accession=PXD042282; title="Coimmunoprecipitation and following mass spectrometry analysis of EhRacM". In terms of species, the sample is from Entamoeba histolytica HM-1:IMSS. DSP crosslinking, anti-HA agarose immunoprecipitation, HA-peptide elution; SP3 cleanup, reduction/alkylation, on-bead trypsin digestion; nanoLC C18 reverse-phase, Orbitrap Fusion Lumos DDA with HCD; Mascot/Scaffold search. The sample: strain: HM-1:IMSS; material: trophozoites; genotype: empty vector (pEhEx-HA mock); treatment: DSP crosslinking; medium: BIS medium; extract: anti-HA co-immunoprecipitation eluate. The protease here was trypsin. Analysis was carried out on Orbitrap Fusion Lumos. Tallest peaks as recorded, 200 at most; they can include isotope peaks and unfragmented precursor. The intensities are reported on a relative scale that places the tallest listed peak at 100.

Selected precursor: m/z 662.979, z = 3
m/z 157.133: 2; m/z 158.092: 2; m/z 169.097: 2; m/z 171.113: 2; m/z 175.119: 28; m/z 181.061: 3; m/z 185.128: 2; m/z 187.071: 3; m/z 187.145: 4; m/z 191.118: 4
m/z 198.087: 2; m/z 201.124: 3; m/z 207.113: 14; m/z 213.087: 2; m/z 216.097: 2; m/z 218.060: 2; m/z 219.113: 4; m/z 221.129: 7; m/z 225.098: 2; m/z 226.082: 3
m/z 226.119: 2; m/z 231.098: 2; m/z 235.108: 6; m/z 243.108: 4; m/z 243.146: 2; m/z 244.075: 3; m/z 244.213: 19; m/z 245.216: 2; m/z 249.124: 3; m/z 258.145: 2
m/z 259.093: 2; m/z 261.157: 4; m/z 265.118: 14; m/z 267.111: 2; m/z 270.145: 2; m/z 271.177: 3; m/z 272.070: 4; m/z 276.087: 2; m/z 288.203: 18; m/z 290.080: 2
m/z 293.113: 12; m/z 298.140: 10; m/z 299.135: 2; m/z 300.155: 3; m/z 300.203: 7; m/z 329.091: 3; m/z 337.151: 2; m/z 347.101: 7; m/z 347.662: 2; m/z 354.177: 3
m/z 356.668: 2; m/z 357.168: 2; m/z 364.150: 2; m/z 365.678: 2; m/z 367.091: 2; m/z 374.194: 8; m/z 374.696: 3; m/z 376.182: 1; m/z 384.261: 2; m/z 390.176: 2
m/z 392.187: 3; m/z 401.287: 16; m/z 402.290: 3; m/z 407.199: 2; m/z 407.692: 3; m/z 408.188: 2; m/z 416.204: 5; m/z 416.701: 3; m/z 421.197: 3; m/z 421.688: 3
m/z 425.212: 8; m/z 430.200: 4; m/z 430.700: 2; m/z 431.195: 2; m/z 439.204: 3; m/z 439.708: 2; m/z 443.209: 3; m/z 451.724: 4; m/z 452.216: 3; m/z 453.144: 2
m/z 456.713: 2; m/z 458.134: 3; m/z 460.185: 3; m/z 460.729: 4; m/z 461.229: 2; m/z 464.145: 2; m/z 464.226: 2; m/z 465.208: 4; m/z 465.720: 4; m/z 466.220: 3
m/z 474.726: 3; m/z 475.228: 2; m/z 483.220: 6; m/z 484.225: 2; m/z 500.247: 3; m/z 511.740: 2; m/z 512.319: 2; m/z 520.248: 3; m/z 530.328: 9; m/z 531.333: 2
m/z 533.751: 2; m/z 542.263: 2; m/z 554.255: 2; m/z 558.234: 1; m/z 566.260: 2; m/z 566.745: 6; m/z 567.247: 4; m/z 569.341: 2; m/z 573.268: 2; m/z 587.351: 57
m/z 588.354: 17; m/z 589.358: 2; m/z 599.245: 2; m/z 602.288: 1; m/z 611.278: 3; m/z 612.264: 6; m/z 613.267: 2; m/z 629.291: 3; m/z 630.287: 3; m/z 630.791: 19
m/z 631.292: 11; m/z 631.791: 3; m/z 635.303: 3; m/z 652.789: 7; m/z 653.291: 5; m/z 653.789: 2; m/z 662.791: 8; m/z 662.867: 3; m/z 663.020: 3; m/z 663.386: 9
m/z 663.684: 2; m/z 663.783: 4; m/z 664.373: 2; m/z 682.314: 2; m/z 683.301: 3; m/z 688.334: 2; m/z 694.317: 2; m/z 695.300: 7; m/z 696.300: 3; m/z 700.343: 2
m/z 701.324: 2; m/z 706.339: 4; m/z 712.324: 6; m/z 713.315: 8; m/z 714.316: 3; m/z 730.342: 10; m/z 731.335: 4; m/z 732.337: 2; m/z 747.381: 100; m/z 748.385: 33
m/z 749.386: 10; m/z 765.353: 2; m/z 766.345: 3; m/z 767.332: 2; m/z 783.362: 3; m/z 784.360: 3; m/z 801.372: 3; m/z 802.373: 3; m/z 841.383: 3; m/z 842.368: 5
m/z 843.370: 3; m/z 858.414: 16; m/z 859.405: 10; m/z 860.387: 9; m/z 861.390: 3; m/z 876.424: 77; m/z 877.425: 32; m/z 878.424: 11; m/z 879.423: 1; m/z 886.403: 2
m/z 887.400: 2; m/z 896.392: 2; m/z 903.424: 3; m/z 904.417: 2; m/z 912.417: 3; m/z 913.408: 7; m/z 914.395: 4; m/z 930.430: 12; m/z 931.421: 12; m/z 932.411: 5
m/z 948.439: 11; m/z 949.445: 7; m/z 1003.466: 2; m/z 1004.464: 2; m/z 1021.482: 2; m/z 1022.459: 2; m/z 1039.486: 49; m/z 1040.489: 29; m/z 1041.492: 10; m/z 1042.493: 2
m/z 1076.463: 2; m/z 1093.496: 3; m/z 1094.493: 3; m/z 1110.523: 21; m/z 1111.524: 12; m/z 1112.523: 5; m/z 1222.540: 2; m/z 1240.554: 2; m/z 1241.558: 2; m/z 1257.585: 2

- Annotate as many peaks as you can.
  y1 175.12; y2 288.20; y3 401.29; y4 530.33; y5 587.35; y6 747.38; y6^2+ 374.19; y7 876.42; y8 1039.49; y8^2+ 520.25; y9 1110.52; y10 1257.59; b2 243.11; b4 500.25; b5 629.29; b6 730.34; b7^2+ 439.20; b8 948.44; b8^2+ 474.73; b10 1240.55; y1-17 158.09; y2-17 271.18; y3-17 384.26; y4-18 512.32; y5-18 569.34; y7-18 858.41; y8-18 1021.48; y8-17 1022.46; b2-18 225.10; b2-17 226.08; b3-17 354.18; b4-17 483.22; b5-18 611.28; b5-17 612.26; b6-18 712.32; b6-17 713.32; b6-18^2+ 356.67; b7-18^2+ 430.20; b8-18 930.43; b8-17 931.42; b8-18^2+ 465.72; b9-18 1093.50; b10-18 1222.54; int GE 187.07; int FA-28 191.12; int AY-28 207.11; int ET-18 213.09; int C(cam)G 218.06; int FA 219.11; int TF-28 221.13; int ET 231.10; int AY 235.11; int NK 243.15; int TF 249.12; int KE 258.15; int EE 259.09; int YE-28 265.12; int EC(cam)-18 272.07; int EC(cam) 290.08; int YE 293.11; int GEL 300.16; int EC(cam)G-18 329.09; int EC(cam)G 347.10; int AYE 364.15; int YEC(cam) 453.14; int C(cam)GEL 460.19; b6-18^2+ isotope 357.17; y6^2+ isotope 374.70; y3 isotope 402.29; b7-18^2+ isotope 430.70; b7^2+ isotope 439.71; b8-18^2+ isotope 466.22; b8^2+ isotope 475.23; b4-17 isotope 484.23; y4 isotope 531.33; y5 isotope 588.35; y5 2nd isotope 589.36; b5-17 isotope 613.27; b6-17 isotope 714.32; y6 isotope 748.39; y6 2nd isotope 749.39; y7 isotope 877.43; y7 2nd isotope 878.42; y7 3rd isotope 879.42; b8 isotope 949.45; y8 isotope 1040.49; y8 2nd isotope 1041.49; y8 3rd isotope 1042.49; b9-18 isotope 1094.49; y9 isotope 1111.52; y9 2nd isotope 1112.52; b10 isotope 1241.56

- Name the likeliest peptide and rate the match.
  * QNKEETFAYEC(cam)GELLR [high]

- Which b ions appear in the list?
  b2, b4, b5, b6, b7, b8 and b10.

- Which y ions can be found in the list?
  y1, y2, y3, y4, y5, y6, y7, y8, y9 and y10.

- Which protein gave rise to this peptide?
  Nuclease domain containing protein (EHI_101240, C4M8B5), residues 64 to 79.

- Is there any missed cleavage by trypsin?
  1 missed, following K3.